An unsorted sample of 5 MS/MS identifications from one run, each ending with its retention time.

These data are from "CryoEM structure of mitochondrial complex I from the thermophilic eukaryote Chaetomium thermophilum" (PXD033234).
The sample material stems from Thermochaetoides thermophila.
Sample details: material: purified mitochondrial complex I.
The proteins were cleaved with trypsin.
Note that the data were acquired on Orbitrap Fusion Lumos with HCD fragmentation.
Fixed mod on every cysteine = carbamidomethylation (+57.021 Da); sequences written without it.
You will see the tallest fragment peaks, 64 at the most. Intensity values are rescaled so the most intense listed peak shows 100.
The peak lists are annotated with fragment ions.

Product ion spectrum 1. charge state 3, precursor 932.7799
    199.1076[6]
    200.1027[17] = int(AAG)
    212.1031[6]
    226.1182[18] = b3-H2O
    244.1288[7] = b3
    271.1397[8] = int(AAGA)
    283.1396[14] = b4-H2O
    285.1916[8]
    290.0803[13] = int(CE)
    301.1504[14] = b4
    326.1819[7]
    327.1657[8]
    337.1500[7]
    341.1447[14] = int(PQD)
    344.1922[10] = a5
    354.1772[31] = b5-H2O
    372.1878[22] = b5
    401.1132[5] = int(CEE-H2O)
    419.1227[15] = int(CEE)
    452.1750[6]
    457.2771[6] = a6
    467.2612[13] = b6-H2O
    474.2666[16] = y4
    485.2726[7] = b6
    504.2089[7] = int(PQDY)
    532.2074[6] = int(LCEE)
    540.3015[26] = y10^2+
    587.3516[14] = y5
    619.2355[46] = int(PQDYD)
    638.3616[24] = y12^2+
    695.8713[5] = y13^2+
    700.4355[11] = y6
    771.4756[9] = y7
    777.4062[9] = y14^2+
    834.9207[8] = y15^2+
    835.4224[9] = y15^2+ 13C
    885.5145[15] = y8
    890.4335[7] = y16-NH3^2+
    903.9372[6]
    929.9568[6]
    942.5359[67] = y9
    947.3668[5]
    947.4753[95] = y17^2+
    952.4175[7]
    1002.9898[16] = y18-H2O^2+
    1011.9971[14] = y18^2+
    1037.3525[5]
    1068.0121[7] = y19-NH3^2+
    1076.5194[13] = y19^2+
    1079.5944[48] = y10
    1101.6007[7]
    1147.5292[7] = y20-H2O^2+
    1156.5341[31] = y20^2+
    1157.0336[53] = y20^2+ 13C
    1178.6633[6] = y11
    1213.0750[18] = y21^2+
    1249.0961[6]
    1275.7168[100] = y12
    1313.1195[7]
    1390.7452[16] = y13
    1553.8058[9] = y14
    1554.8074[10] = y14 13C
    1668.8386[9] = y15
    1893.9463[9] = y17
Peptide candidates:
1. TAAGALCEEPQDYDPVHGNAILAIDR, 99%
Eluted at 40.9 min

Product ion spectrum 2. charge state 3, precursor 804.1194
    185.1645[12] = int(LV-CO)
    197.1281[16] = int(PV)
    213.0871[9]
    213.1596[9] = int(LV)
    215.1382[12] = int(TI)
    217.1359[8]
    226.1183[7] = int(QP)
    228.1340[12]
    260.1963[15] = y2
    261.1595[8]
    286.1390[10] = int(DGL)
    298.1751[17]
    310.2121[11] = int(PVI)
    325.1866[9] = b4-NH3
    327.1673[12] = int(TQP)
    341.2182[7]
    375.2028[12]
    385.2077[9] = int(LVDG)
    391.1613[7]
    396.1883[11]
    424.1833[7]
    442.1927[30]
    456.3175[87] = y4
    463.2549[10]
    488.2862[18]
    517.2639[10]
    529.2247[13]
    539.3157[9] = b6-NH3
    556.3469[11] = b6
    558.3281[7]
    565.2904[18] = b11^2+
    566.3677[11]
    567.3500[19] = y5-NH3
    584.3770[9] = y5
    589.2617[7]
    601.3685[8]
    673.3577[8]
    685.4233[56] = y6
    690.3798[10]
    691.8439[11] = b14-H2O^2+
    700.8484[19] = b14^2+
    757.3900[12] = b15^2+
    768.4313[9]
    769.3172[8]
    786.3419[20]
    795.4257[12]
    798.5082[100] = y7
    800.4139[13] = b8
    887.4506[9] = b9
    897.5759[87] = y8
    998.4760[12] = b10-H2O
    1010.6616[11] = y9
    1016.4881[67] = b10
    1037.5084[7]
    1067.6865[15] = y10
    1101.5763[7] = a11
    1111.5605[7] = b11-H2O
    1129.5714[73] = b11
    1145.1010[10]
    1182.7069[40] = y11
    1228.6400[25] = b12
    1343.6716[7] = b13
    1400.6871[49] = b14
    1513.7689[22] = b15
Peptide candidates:
1. KVGGTIEDSELVDGLVLTQPVIK, 99%
Eluted at 46.0 min

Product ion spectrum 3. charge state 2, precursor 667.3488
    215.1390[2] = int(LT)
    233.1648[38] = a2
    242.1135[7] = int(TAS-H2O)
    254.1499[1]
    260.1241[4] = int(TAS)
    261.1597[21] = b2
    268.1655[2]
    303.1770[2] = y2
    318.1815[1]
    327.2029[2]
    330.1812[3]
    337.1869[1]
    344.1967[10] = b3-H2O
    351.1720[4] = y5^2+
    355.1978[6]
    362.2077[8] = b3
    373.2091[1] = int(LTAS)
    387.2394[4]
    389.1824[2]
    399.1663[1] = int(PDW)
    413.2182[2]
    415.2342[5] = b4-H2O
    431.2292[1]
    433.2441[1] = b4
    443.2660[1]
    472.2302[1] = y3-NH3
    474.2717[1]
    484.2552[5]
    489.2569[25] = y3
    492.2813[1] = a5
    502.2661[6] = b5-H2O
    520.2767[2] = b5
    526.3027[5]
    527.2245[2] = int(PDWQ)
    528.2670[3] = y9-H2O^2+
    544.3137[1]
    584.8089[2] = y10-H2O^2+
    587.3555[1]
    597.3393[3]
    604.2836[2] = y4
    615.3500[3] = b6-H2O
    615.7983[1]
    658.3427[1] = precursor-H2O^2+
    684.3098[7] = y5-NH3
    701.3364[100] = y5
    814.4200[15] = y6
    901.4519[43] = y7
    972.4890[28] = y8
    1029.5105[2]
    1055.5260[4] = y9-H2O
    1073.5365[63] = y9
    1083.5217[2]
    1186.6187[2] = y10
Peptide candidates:
1. FLTASIPDWQR, 99%
Eluted at 42.1 min

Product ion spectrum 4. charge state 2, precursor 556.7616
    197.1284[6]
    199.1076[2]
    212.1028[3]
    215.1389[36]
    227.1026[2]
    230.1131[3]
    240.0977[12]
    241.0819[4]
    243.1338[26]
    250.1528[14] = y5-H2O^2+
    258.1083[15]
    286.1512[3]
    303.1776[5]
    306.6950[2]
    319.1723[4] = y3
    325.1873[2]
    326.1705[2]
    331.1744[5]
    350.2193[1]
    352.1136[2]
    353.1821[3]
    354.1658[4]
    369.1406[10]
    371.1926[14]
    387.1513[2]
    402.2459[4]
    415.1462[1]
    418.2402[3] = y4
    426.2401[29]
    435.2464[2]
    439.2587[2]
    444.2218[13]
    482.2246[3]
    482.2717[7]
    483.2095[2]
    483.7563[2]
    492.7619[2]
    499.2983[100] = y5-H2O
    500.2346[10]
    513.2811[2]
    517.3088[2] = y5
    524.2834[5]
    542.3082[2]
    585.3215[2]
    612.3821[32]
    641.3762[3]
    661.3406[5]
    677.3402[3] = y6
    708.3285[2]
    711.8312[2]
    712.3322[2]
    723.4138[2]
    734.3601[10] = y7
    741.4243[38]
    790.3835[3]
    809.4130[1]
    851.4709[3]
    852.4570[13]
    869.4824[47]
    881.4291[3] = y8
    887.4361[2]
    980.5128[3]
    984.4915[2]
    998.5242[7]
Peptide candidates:
1. GSSFGCVVGSR, 99%
Another precursor seems to contribute: LEQELPVQR, charge 2, m/z 556.31; its peaks: 243.13 (b2), 303.18 (y2), 371.19 (b3), 402.25 (y3), 500.23 (b4), 612.38 (y5), 741.42 (y6), 869.48 (y7), 998.52 (y8)
Eluted at 29.7 min

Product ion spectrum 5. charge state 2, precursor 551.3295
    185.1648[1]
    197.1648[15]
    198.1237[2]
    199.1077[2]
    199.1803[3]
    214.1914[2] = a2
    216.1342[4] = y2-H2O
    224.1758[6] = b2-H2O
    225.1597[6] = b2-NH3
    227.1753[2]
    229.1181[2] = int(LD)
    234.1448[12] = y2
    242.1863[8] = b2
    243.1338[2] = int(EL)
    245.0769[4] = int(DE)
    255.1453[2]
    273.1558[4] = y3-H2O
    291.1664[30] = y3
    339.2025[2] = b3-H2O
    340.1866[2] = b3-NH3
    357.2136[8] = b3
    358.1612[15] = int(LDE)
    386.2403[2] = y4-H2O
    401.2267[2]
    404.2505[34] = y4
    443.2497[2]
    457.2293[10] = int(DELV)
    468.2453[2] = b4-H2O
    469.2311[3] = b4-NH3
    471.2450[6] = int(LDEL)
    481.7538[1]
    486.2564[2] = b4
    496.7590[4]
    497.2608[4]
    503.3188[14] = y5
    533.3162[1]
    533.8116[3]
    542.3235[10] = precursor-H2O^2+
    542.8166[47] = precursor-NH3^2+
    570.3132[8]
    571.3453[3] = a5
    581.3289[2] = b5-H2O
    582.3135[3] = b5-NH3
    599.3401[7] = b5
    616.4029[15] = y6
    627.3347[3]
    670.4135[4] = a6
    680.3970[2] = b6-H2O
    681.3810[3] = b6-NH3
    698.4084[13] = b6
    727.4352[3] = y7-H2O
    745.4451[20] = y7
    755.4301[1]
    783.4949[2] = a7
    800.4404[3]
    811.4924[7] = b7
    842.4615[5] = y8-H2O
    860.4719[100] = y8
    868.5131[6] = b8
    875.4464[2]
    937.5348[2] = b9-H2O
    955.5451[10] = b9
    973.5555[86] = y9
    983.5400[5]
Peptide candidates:
1. KLDELVLGSK, 99%
Eluted at 32.4 min